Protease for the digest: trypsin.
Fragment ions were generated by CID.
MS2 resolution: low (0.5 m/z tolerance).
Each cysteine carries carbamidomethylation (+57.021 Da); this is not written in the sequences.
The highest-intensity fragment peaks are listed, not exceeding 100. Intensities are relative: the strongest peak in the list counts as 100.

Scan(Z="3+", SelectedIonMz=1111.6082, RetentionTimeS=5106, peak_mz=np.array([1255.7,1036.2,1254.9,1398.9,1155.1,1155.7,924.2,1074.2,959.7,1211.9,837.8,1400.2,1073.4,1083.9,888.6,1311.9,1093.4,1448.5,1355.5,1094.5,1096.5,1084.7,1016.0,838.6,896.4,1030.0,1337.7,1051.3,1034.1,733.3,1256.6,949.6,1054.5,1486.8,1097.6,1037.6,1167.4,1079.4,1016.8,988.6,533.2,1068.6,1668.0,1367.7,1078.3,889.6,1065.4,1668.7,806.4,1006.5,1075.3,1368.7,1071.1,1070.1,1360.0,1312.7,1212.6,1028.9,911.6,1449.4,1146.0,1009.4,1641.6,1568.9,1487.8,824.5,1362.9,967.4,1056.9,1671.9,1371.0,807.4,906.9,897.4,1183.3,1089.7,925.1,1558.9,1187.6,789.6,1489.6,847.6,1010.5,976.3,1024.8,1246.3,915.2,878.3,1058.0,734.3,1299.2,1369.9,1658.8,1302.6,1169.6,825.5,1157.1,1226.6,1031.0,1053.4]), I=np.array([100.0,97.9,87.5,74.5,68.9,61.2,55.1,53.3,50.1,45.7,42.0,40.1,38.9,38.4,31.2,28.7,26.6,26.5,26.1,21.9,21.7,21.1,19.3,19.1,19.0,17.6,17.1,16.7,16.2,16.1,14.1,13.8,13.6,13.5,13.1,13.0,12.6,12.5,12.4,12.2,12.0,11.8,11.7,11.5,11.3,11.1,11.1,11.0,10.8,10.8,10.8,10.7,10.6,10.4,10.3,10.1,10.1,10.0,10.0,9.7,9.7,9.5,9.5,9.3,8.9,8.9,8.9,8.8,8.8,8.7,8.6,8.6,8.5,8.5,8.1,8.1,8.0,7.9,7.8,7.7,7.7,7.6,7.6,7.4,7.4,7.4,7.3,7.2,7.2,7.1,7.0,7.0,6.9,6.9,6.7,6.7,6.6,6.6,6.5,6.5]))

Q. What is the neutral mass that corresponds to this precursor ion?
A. Take the m/z, subtract 1.00728, multiply what remains by 3, and you get 3331.803 Da.

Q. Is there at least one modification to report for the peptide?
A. No, there is none to report.

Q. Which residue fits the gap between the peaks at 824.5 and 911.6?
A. The difference is 87.1, which corresponds to serine (S), residue mass 87.0.

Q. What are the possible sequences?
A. LNPLVSSLSLYDIAATPGVAADVSHINSPALVK
Confidence: 99%

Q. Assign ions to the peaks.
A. 789.6 y16(2+) | 837.8 y17(2+) | 888.6 y18(2+) | 924.2 y19(2+) | 959.7 y20(2+) | 1016.0 y21(2+) | 1073.4 y22(2+) | 1155.1 y23(2+) | 1211.9 y24(2+) | 1254.9 y25(2+) | 1311.9 y26(2+) | 1355.5 y27(2+) | 1398.9 y28(2+) | 1448.5 y29(2+) | 1036.2 y31(3+) | 824.5 b8 | 911.6 b9 | 1024.8 b10 | 1187.6 b11 | 1486.8 b14 | 1658.8 b16 | 906.9 b18(2+) | 915.2 y19-H2O(2+) | 1246.3 y25-H2O(2+) | 806.4 b8-H2O | 1006.5 b10-H2O

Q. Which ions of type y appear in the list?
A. y16, y17, y18, y19, y20, y21, y22, y23, y24, y25, y26, y27, y28, y29 and y31.

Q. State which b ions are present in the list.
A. b8, b9, b10, b11, b14, b16 and b18.

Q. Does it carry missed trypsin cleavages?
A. None present.

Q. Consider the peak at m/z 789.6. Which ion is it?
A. That's y16(2+) at m/z 789.6, in other words the last 16 residues (GVAADVSHINSPALVK), charge 2+.